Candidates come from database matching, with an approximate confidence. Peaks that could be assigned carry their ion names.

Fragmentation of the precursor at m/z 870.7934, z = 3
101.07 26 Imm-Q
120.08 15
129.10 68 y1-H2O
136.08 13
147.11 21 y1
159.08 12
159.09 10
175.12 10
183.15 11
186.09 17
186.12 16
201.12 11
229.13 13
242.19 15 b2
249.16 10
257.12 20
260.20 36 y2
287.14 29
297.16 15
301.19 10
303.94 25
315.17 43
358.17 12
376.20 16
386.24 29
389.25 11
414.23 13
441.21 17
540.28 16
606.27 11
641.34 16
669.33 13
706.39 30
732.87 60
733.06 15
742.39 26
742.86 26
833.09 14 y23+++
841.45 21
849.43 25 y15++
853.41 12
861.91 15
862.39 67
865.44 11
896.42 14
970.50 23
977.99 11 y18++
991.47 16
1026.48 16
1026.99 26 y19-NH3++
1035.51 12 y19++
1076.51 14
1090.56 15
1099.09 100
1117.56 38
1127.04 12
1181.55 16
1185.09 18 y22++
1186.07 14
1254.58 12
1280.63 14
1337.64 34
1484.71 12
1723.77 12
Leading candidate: LKGEIDASVPEMEADLRGPQVDIK
Match confidence: 90%
Elemental formula: C112H188N30O39S | Monoisotopic mass: 2609.3371 Da | Mass error: +8.2 ppm | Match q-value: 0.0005 | Protein: AHNAK nucleoprotein (Ahnak, E9Q616) | Protein positions: 1907-1930 | Organism: Mus musculus | Measured neutral mass: 2609.358 Da | Residues the ladder does not order: G3-I5, A7-V9, P10-D22

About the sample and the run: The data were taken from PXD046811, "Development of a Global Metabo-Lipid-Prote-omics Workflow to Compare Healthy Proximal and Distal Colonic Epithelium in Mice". The specimen is from Mus musculus. The digesting enzyme was trypsin. Instrument: Q Exactive HF-X; fragmentation: HCD.